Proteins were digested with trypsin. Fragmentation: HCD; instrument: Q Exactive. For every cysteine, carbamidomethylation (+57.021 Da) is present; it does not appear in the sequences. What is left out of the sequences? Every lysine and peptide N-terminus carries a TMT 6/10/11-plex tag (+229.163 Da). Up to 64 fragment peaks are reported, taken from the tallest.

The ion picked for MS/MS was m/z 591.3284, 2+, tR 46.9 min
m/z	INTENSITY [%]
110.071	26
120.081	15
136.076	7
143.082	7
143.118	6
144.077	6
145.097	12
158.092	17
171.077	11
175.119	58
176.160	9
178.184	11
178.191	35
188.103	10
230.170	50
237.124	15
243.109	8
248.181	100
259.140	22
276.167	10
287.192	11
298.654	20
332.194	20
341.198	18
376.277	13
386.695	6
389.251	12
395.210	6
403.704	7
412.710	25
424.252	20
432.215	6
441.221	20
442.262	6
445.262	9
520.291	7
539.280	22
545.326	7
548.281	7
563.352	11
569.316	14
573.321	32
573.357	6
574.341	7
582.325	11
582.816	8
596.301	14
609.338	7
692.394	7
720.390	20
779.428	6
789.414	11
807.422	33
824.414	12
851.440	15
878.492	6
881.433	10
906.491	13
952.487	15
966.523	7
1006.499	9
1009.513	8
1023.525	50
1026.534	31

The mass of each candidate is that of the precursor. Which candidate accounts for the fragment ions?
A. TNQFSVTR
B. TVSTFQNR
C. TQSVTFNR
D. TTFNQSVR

A = TNQFSVTR.

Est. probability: 99%
Fragment assignments:
m/z 175.119: y1
m/z 276.167: y2
m/z 609.338: y5
m/z 851.440: y7
m/z 445.262: b2
m/z 573.321: b3
m/z 720.390: b4
m/z 807.422: b5
m/z 906.491: b6
m/z 158.092: y1-17
m/z 259.140: y2-17
m/z 789.414: b5-18
m/z 545.326: a3
m/z 692.394: a4
m/z 779.428: a5
m/z 878.492: a6
m/z 582.325: prec-18^2+
m/z 582.816: prec-17^2+
m/z 120.081: immonium F
m/z 230.170: whole tag